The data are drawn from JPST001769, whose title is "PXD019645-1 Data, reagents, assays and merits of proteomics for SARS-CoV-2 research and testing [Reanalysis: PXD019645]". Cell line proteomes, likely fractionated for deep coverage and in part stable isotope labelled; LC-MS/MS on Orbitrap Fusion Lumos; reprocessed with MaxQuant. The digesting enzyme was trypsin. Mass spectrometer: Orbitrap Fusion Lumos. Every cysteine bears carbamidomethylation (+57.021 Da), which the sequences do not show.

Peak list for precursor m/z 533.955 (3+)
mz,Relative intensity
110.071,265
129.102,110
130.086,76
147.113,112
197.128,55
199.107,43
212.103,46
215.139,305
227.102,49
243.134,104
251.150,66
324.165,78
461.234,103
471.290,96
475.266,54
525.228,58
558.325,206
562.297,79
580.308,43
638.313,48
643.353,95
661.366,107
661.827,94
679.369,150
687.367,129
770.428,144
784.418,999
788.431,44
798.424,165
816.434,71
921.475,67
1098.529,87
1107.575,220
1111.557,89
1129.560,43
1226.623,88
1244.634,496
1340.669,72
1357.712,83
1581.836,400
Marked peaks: 147.113 [y1] | 471.290 [y4] | 558.325 [y5] | 687.367 [y6] | 784.418 [y7] | 921.475 [y8] | 1107.575 [y10] | 1244.634 [y11] | 1357.712 [y12] | 243.134 [b2] | 580.308 [b5] | 679.369 [b6] | 816.434 [b7] | 1129.560 [b10] | 1226.623 [b11] | 1340.669 [b12] | 129.102 [y1-H2O] | 130.086 [y1-NH3] | 475.266 [b4-H2O] | 562.297 [b5-H2O] | 661.366 [b6-H2O] | 798.424 [b7-H2O] | 1111.557 [b10-H2O] | 661.827 [b12-H2O 2+] | 215.139 [a2] | 199.107 [PE-CO internal] | 212.103 [PN internal] | 227.102 [PE internal] | 251.150 [LH internal] | 324.165 [HSV internal] | 525.228 [PESPN internal] | 638.313 [PESPNL internal] | 110.071 [imm H]
Likeliest peptide: ELLHSVHPESPNLK
Assignment confidence: very high, 99%
Modified residues: none
Formula: C71H114N20O22
Calculated monoisotopic mass: 1598.8417 Da
Matched intensity: 84%
Cleavages seen: 12 of 13
Observed mass: 1598.843 Da
Order taken from the database: E1-L2